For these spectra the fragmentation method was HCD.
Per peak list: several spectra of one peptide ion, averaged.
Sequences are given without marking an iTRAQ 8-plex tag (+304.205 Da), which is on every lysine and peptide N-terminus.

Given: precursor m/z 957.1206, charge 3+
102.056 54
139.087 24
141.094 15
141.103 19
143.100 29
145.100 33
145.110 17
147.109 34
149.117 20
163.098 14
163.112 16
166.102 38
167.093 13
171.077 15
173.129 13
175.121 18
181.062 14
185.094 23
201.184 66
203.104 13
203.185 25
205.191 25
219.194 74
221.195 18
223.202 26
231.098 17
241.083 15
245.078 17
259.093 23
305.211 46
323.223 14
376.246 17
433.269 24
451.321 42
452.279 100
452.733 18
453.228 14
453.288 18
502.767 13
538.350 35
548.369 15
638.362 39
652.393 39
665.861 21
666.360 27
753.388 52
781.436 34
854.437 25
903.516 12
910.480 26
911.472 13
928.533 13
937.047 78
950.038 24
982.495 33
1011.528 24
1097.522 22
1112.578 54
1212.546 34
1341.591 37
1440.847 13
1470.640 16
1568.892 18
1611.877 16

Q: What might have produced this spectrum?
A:
1) FWDTQDDEESTVTTEENSK | firm, 99%

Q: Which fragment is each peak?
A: {"E immonium": 102.056, "whole tag": 305.211, "y_1": 451.321, "b_1": 452.279, "b_1+i": 453.288, "y_2": 538.350, "b_2": 638.362, "y_3": 652.393, "b_3": 753.388, "y_4": 781.436, "b_4": 854.437, "y_5": 910.480, "y_5+i": 911.472, "b_5": 982.495, "y_6": 1011.528, "b_6": 1097.522, "y_7": 1112.578, "b_7": 1212.546, "b_8": 1341.591, "b_9": 1470.640}

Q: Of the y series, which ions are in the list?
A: y1, y2, y3, y4, y5, y6 and y7.

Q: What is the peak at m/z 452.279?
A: That's b_1 at m/z 452.279, in other words the first residue (F), charge 1+.

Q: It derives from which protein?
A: Aerobic respiration control sensor protein ArcB (arcB, P0AEC3), residues 642 to 660.